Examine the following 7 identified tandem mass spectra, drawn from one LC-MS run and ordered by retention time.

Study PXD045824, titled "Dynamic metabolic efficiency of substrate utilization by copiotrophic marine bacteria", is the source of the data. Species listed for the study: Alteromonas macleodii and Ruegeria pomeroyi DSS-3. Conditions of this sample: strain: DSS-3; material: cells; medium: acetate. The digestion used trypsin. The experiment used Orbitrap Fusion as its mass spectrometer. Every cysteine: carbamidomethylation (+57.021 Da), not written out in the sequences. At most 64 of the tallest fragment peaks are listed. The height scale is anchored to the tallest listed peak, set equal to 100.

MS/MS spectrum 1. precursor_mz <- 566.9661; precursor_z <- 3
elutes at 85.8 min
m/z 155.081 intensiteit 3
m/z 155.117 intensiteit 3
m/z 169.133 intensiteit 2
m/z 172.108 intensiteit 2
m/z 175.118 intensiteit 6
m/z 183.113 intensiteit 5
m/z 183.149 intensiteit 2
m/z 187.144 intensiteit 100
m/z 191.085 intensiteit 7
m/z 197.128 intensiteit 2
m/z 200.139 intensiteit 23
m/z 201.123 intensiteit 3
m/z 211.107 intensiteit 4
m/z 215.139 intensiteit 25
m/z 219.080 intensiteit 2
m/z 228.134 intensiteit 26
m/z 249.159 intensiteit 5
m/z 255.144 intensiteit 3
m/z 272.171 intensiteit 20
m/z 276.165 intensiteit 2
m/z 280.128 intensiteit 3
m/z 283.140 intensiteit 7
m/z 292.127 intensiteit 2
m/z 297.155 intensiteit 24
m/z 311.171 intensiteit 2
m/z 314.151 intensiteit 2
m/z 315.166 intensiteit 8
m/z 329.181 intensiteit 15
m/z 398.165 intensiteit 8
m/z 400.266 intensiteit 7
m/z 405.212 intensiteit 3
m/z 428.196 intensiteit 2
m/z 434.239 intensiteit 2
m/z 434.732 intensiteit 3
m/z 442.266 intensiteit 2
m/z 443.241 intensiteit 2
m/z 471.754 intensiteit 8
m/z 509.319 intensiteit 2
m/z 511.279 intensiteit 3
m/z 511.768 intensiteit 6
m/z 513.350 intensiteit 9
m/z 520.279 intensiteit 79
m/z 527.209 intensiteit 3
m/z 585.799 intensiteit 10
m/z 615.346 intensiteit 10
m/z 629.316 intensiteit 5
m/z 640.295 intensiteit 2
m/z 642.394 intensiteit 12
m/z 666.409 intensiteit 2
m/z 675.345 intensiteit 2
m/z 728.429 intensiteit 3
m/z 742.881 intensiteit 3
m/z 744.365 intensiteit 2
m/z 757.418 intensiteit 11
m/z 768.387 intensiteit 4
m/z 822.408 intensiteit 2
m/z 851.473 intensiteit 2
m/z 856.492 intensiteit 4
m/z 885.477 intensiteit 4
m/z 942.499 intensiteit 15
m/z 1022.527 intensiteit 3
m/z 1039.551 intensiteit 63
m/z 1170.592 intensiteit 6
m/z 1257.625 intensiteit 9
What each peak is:
155.08 → PG internal
175.12 → y1
183.11 → LS-H2O internal
187.14 → a2
191.09 → SM-CO internal
197.13 → b2-H2O
200.14 → LN-CO internal
201.12 → LS internal
215.14 → b2
219.08 → SM internal
228.13 → LN internal
255.14 → y2-NH3
272.17 → y2
283.14 → PGQ internal
297.16 → NLS-H2O internal
311.17 → b3-H2O
315.17 → NLS internal
329.18 → b3
398.17 → PGQD internal
400.27 → y3
434.24 → y7-H2O^2
434.73 → y7-NH3^2
442.27 → b4
443.24 → y7^2
471.75 → y8^2
511.77 → y9-NH3^2
513.35 → y4
520.28 → y9^2
527.21 → PGQDE internal
585.80 → y10^2
629.32 → y11^2
640.30 → PGQDEL internal
642.39 → y5
742.88 → y13^2
757.42 → y6
885.48 → y7
942.50 → y8
1022.53 → y9-NH3
1039.55 → y9
1170.59 → y10
1257.63 → y11
Top candidate: TLNLSMPGQDELKPR
Reliability: firm, 99%
Explained intensity: 89%
Taxon: Ruegeria pomeroyi
Neutral mass: 1697.876 Da

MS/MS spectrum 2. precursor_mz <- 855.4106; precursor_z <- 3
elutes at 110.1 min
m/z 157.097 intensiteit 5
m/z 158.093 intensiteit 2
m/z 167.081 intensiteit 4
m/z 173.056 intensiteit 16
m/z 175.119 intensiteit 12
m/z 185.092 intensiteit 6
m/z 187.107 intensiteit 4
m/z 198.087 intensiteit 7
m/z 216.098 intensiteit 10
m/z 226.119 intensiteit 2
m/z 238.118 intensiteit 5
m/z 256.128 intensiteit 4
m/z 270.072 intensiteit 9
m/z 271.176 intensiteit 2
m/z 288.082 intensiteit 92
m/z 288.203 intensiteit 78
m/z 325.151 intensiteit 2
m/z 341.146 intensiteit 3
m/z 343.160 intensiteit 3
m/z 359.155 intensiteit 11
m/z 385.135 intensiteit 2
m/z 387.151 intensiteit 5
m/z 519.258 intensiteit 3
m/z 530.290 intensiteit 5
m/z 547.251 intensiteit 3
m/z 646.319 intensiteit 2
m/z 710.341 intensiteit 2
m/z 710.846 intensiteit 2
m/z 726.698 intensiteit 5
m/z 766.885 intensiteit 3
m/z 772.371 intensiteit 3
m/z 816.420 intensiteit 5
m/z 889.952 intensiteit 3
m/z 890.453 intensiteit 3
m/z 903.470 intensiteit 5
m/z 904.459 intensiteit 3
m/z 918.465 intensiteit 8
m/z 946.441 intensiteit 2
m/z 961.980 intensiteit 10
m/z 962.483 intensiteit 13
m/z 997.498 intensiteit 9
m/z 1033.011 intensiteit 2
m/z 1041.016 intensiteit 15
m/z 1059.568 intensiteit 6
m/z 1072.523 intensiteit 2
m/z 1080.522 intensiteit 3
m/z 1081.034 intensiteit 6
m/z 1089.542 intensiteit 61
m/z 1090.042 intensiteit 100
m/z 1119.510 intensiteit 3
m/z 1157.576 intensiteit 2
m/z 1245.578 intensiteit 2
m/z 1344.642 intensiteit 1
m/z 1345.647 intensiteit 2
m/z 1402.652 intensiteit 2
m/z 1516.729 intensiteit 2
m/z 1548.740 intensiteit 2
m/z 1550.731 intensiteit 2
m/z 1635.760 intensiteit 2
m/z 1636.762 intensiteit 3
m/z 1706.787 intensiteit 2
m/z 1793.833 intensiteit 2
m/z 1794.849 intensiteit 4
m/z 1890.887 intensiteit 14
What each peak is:
157.10 → PS-CO internal
158.09 → y1-NH3
167.08 → PS-H2O internal
173.06 → b2
175.12 → y1
185.09 → PS internal
198.09 → ASG-H2O internal
216.10 → ASG internal
226.12 → PQ internal
238.12 → PSA-H2O internal
256.13 → PSA internal
270.07 → b3-H2O
271.18 → y2-NH3
288.08 → b3
288.20 → y2
343.16 → PSAS internal
359.16 → a4
387.15 → b4
530.29 → y8^2
547.25 → PSASGF internal
710.34 → y11^2
710.85 → y11^2 M+1
766.89 → y12^2
816.42 → y13^2
889.95 → y14^2
890.45 → y14^2 M+1
903.47 → y7
918.47 → y15^2
961.98 → y16^2
962.48 → y16^2 M+1
997.50 → y17^2
1041.02 → y18^2
1059.57 → y8
1081.03 → y19-NH3^2
1089.54 → y19^2
1090.04 → y19^2 M+1
1157.58 → y9-NH3
1402.65 → y11-NH3
Top candidate: DGDVPSASGFVINMDRPQFQDIR
Reliability: firm, 99%
Explained intensity: 87%
Taxon: Ruegeria pomeroyi
Neutral mass: 2563.210 Da

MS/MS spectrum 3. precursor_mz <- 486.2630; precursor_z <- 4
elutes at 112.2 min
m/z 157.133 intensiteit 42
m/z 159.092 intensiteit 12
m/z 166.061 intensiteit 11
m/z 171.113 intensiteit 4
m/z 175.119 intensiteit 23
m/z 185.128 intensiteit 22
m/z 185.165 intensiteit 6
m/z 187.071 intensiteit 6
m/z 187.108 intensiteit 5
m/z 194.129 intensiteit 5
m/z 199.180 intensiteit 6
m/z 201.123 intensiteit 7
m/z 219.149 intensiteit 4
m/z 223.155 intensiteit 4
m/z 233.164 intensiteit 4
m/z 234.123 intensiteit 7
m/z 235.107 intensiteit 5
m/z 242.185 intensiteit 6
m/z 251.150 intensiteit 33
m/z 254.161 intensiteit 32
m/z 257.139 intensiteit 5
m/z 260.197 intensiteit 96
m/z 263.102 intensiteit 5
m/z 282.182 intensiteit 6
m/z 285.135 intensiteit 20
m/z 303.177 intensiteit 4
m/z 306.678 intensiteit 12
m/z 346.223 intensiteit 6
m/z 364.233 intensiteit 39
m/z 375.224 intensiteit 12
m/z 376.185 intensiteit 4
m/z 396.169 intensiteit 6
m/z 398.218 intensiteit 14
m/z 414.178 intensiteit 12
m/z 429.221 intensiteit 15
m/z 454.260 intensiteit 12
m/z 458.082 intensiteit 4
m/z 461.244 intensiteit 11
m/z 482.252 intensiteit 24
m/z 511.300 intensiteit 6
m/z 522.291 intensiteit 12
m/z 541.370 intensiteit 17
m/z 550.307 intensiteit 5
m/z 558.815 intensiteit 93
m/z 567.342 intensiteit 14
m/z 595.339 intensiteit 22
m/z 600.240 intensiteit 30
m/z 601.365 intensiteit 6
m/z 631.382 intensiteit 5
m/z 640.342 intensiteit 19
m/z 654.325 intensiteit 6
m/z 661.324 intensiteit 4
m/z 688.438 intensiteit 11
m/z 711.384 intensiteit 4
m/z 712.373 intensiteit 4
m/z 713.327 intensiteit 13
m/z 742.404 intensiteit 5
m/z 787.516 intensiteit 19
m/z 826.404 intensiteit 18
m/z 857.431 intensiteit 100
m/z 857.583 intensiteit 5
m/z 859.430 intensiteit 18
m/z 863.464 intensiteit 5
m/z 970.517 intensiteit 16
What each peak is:
199.18 → a2
242.19 → y2-H2O
260.20 → y2
346.22 → b3-H2O
364.23 → b3
375.22 → y3
376.19 → LFD internal
398.22 → IHF internal
414.18 → HFE internal
482.25 → PRPM internal
511.30 → b4
522.29 → y4
550.31 → y9-NH3^2
558.82 → y9^2
595.34 → PRPML internal
640.34 → b5
654.33 → b11^2
711.38 → b6
742.40 → PRPMLF internal
826.40 → b7
863.46 → y7
Top candidate: LIHFEADPRPMLFDLK
Reliability: good, 95%
Explained intensity: 41%
Taxon: Ruegeria pomeroyi
Neutral mass: 1941.023 Da

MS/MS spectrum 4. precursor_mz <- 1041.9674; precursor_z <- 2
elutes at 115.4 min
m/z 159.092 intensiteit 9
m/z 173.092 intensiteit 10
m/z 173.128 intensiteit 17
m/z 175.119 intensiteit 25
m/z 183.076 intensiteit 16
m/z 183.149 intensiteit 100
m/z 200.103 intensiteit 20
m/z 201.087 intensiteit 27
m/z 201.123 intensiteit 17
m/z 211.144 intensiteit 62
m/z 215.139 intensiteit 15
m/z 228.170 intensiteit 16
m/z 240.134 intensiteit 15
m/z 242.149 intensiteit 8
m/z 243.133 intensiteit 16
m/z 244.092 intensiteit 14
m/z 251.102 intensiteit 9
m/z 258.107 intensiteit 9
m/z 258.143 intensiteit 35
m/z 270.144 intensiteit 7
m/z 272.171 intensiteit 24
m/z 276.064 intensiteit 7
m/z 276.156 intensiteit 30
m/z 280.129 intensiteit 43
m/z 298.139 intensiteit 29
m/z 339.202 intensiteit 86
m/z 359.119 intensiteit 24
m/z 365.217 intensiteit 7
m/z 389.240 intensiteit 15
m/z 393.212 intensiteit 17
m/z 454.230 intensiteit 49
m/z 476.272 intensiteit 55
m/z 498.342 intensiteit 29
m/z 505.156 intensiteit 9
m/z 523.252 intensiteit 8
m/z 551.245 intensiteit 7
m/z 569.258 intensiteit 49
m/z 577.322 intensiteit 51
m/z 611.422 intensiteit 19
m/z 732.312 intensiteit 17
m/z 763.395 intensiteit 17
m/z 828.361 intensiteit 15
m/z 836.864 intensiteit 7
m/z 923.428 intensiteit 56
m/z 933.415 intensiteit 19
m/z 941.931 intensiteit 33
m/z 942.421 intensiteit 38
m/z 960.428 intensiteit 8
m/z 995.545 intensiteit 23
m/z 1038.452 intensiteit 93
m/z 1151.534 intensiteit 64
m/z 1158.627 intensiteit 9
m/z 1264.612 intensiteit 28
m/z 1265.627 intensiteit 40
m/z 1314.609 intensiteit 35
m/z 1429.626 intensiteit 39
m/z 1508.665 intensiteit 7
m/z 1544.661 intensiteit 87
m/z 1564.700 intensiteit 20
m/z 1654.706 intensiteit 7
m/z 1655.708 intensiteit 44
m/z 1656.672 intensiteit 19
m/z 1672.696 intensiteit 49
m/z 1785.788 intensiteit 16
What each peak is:
159.09 → imm. W
173.09 → a2
173.13 → SL-CO internal
183.08 → b2-H2O
183.15 → PL-CO internal
201.09 → b2
201.12 → SL internal
211.14 → PL internal
215.14 → LE-CO internal
242.15 → LQ internal
243.13 → LE internal
244.09 → QD internal
258.14 → y2-H2O
270.14 → a3
276.06 → DC internal
276.16 → y2
280.13 → b3-H2O
298.14 → b3
339.20 → PLQ internal
359.12 → QDD internal
389.24 → y3
393.21 → b4-H2O
454.23 → PLQD internal
476.27 → y4
569.26 → PLQDD internal
577.32 → y5
763.40 → y6
828.36 → y13-NH3^2
836.86 → y13^2
923.43 → y7
933.42 → y15-NH3^2
941.93 → y15^2
1038.45 → y8
1151.53 → y9
1314.61 → y10
1429.63 → y11
1544.66 → y12
1654.71 → y13-H2O
1655.71 → y13-NH3
1672.70 → y13
1785.79 → y14
Top candidate: EAPLQDDYIDCWTSLEK
Reliability: firm, 99%
Explained intensity: 77%
Taxon: Ruegeria pomeroyi
Neutral mass: 2081.920 Da

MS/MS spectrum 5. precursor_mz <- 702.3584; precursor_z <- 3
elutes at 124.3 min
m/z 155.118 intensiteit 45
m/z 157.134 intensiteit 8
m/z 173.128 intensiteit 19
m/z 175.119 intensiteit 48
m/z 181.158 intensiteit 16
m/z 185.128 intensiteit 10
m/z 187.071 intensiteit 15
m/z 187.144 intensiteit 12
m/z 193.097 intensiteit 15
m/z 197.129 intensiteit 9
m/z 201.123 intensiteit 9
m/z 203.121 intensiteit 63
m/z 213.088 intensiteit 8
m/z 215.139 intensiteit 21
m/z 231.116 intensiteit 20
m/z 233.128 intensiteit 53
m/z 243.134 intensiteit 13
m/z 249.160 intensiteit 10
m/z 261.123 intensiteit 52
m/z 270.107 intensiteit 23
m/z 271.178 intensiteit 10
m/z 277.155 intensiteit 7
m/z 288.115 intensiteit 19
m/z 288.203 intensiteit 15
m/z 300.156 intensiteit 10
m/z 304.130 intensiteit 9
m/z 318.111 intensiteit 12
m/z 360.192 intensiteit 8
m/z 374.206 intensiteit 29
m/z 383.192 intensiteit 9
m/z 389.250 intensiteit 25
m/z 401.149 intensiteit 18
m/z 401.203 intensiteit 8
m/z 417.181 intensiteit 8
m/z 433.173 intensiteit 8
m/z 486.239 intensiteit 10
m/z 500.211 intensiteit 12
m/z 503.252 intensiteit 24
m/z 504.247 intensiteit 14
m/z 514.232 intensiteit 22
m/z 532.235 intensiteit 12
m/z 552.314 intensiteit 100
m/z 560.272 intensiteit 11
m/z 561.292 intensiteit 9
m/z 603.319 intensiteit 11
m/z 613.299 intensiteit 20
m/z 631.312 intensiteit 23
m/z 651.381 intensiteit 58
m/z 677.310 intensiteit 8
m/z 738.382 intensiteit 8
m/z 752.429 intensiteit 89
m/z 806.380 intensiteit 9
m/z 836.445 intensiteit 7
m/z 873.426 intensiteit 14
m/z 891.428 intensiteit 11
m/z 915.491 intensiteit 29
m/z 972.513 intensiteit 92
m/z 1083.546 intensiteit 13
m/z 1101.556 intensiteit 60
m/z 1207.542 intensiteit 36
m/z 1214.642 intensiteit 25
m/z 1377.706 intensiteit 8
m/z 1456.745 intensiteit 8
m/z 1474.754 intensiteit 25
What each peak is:
173.13 → TV-CO internal
175.12 → y1
187.07 → GE internal
187.14 → TI-CO internal
197.13 → TI-H2O internal
201.12 → TV internal
203.12 → a2
215.14 → TI internal
231.12 → b2
233.13 → PY-CO internal
243.13 → LE internal
249.16 → YL-CO internal
261.12 → PY internal
271.18 → y2-NH3
277.16 → YL internal
288.20 → y2
300.16 → LEG internal
318.11 → MGE internal
374.21 → IPY internal
389.25 → y3
401.20 → GETI internal
417.18 → b4
503.25 → PYLE internal
552.31 → y4
560.27 → PYLEG internal
603.32 → a6
613.30 → b6-H2O
631.31 → b6
651.38 → y5
752.43 → y6
891.43 → b8
915.49 → y7
972.51 → y8
1083.55 → y9-H2O
1101.56 → y9
1214.64 → y10
1377.71 → y11
1456.75 → y12-H2O
1474.75 → y12
Top candidate: VMGETIPYLEGYTVYTLR
Reliability: firm, 99%
Explained intensity: 75%
Taxon: Ruegeria pomeroyi
Neutral mass: 2104.053 Da

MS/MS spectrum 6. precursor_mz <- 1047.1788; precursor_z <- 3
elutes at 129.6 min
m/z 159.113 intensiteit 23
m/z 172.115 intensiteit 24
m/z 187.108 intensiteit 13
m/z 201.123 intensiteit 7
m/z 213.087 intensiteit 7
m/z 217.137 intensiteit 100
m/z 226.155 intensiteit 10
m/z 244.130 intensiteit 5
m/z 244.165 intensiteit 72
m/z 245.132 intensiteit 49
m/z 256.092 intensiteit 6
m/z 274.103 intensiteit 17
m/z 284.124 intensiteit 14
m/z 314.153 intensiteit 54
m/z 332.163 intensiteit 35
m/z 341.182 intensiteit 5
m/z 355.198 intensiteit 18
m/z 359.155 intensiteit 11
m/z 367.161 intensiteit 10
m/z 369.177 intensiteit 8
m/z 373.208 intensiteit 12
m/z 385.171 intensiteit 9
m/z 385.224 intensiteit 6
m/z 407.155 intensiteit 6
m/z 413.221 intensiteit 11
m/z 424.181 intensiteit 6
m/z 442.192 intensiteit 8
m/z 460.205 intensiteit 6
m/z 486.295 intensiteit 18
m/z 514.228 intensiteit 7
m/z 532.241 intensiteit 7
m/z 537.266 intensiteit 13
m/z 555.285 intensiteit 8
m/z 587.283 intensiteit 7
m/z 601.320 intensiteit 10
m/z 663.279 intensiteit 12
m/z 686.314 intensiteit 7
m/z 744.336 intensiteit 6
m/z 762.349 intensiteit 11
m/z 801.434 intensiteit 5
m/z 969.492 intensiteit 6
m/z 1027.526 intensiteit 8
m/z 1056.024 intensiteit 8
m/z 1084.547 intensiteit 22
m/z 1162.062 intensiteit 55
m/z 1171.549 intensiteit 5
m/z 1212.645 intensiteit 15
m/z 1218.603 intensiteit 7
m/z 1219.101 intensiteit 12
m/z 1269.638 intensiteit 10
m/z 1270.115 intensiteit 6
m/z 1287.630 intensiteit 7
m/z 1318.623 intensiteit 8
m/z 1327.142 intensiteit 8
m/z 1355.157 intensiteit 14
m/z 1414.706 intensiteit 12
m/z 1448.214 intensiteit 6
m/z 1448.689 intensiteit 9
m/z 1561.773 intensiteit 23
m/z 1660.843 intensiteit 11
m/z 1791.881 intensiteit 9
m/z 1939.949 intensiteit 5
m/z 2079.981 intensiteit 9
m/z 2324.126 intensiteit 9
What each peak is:
187.11 → y3^2
201.12 → IS internal
213.09 → PD internal
217.14 → a2
226.16 → y2-H2O
244.13 → DK internal
244.17 → y2
245.13 → b2
256.09 → GDT-H2O internal
274.10 → GDT internal
284.12 → PDA internal
314.15 → b3-H2O
332.16 → b3
355.20 → y3-H2O
359.16 → SVGD internal
373.21 → y3
385.17 → PDAT internal
413.22 → b4-H2O
486.30 → y4
532.24 → PDATF internal
601.32 → y5
663.28 → PDATFM internal
686.31 → b7-H2O
801.43 → y7
1027.53 → y9
1056.02 → y19^2
1084.55 → y10
1162.06 → y21^2
1212.65 → y11
1218.60 → y22^2
1219.10 → y22^2 M+1
1270.12 → b24^2
1318.62 → b25-H2O^2
1355.16 → y25^2
1414.71 → y13
1448.21 → y27^2
1448.69 → b27^2
1561.77 → y14
1660.84 → y15
1791.88 → y16
Top candidate: MISVGDTLPDATFMVFSDKGPETVDLEPK
Reliability: firm, 99%
Explained intensity: 78%
Taxon: Ruegeria pomeroyi
Neutral mass: 3138.515 Da

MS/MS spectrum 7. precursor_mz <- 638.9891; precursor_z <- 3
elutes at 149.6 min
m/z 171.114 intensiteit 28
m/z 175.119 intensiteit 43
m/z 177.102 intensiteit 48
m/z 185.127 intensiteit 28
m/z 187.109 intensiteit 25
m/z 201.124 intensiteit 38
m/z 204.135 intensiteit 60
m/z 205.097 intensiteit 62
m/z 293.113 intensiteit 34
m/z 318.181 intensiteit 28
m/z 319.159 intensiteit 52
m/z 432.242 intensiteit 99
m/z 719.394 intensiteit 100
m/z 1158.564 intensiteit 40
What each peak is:
171.11 → AV internal
177.10 → a2
187.11 → y2-NH3
201.12 → VT internal
204.14 → y2
205.10 → b2
293.11 → YE internal
318.18 → b3
319.16 → y3
432.24 → y4
719.39 → y7
Top candidate: GFLMADAVYEVTSVLDGK
Reliability: good, 90%
Explained intensity: 84%
Taxon: Ruegeria pomeroyi
Neutral mass: 1913.945 Da